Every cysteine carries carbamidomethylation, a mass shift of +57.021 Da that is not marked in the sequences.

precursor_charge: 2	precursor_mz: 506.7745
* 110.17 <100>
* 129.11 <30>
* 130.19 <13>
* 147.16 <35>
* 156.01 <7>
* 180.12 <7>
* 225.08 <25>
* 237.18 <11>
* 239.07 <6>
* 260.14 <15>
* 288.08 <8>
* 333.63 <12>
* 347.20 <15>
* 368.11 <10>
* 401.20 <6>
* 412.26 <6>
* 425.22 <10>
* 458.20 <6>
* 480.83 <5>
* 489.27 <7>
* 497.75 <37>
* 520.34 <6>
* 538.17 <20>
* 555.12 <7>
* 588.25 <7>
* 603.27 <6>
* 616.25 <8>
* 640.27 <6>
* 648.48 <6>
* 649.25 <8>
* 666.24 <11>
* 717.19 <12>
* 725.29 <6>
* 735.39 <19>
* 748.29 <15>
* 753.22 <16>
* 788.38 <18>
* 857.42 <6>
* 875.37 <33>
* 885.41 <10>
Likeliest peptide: HSAELQSLK (confidence 99%)
PTMs: none
Elemental formula: C43H73N13O15
Theoretical neutral mass: 1011.5349 Da
Precursor mass error: -0.5 ppm
Explained intensity: 51%
Backbone bonds with an ion: 7 of 8
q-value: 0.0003
Order not fixed by the main ion series: A3-E4
Labelled peaks: 147.16 = y1, 260.14 = y2, 347.20 = y3, 588.25 = y5, 788.38 = y7, 875.37 = y8, 225.08 = b2, 538.17 = b5, 666.24 = b6, 333.63 = b6^2, 753.22 = b7, 129.11 = y1-H2O, 458.20 = y4-NH3, 857.42 = y8-H2O, 649.25 = b6-NH3, 725.29 = a7, 497.75 = p-H2O^2

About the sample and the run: The protease here was trypsin. Acquired on Orbitrap Fusion Lumos. Expect fragment mass errors of up to 0.5 m/z.